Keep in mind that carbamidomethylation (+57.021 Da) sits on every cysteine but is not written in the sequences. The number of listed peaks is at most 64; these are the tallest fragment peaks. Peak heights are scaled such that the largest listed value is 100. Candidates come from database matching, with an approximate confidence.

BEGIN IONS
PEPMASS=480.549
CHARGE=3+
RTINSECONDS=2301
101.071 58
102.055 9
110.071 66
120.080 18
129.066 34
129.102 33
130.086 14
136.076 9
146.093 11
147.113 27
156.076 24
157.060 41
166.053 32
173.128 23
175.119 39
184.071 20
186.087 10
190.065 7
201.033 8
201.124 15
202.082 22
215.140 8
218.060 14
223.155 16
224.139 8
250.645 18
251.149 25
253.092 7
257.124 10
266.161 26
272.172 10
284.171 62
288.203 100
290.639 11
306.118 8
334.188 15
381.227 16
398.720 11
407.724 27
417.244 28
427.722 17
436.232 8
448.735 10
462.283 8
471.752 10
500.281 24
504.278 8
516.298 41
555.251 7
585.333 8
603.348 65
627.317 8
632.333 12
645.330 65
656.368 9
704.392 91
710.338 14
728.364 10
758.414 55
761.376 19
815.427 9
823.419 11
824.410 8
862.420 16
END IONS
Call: GCIDHENNPDLR - 0.99
Modified residues: only the fixed ones
Elemental formula: C57H90N20O22S
Theoretical neutral mass: 1438.6259 Da
Intensity explained: 20%
Bonds covered: 6 of 11
Precursor neutral mass: 1438.625 Da
Interpreted peaks: y2 288.203, imm. H 110.071, y1 175.119, y4 500.281, y4++ 250.645, b2 218.060, y6 728.364, imm. E 102.055, a2 190.065, y9++ 555.251

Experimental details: The sample was digested using trypsin. Ion dissociation was performed by HCD.